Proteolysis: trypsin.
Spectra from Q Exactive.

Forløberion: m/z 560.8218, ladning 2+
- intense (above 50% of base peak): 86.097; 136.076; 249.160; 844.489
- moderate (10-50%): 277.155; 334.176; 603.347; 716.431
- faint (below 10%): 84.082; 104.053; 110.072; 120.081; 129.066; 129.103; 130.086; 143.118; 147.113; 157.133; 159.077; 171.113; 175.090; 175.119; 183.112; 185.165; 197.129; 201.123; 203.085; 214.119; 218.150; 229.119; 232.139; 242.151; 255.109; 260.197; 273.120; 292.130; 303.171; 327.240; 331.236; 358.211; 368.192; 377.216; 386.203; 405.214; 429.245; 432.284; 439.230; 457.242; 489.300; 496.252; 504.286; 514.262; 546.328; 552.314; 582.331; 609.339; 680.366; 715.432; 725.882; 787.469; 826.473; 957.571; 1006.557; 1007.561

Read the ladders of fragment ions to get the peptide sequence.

The precursor at m/z 560.8218 with charge 2+ has a neutral mass of 1119.629 Da.

y series from the C-terminal end, starting value H2O + H+ (19.018):
y1 147.113: +128.095 = K
y2 218.150: +71.037 = A
y3 331.236: +113.086 = L/I
y4 432.284: +101.048 = T
y5 489.300: +57.016 = G
y6 546.328: +57.028 = G
y7 603.347: +57.019 = G
y8 716.431: +113.084 = L/I
y9 787.469: +71.038 = A
y10 844.489: +57.020 = G
y11 957.571: +113.082 = L/I
Beyond the last y ion, up to the whole peptide (MH+): 163.07 = Y

The b series is read from the N-terminus and starts from a proton (1.007):
b2 277.155: +276.148 = a gap that fits L/I + Y (order open)
b3 334.176: +57.021 = G
b4 405.214: +71.038 = A

The spectrum is assigned to YIGAIGGGTIAK, calculated mass 1119.629 Da. The mass differences alone cannot distinguish L from I.

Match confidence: high
Peak assignments: 147.113 y1, 218.150 y2, 331.236 y3, 432.284 y4, 489.300 y5, 546.328 y6, 603.347 y7, 716.431 y8, 787.469 y9, 844.489 y10, 957.571 y11, 277.155 b2, 334.176 b3, 405.214 b4, 129.103 y1-18, 130.086 y1-17, 201.123 y2-17, 826.473 y10-18, 249.160 a2, 377.216 a4, 552.314 precursor-17^2+, 129.066 internal GA, 143.118 internal IG-28, 159.077 internal GT, 171.113 internal IG, 242.151 internal IGA, 273.120 internal GGGT, 84.082 imm(K-17), 86.097 imm(L/I), 136.076 imm(Y)